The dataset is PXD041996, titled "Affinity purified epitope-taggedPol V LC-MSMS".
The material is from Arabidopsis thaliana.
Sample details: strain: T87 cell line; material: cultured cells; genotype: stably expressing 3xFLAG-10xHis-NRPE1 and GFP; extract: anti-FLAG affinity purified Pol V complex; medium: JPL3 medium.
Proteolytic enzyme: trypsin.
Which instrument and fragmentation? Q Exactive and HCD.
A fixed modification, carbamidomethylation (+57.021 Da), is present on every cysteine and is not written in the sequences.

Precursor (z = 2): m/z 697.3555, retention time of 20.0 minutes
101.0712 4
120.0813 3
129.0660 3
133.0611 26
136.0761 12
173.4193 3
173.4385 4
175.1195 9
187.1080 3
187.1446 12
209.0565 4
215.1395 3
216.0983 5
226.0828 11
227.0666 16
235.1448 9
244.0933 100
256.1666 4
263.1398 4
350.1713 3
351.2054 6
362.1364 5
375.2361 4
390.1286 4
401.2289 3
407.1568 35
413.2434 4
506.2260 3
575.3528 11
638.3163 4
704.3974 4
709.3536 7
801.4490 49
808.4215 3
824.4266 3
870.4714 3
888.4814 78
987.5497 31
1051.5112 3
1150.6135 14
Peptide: TLQNEVAATDGFK
Probability correct: 90%
Lower-ranked matches: n/a
Modified residues: none; Molecular formula: C60H96N16O22; Theoretical neutral mass: 1392.6885 Da; Explained intensity: 9%; Cleavages seen: 6 of 12; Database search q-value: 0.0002; Order taken from the database: T1-L2, N4-E5, A8-D10, G11-K13
Peak annotations:
101.0712 4 imm Q
120.0813 3 imm F
129.0660 3 none
133.0611 26 none
136.0761 12 none
173.4193 3 none
173.4385 4 none
175.1195 9 none
187.1080 3 none
187.1446 12 a(2)+
209.0565 4 none
215.1395 3 b(2)+
216.0983 5 none
226.0828 11 none
227.0666 16 none
235.1448 9 none
244.0933 100 none
256.1666 4 none
263.1398 4 none
350.1713 3 none
351.2054 6 y(3)+
362.1364 5 none
375.2361 4 none
390.1286 4 none
401.2289 3 none
407.1568 35 none
413.2434 4 none
506.2260 3 none
575.3528 11 none
638.3163 4 y(6)+
704.3974 4 none
709.3536 7 y(7)+
801.4490 49 none
808.4215 3 y(8)+
824.4266 3 none
870.4714 3 none
888.4814 78 none
987.5497 31 none
1051.5112 3 y(10)+
1150.6135 14 none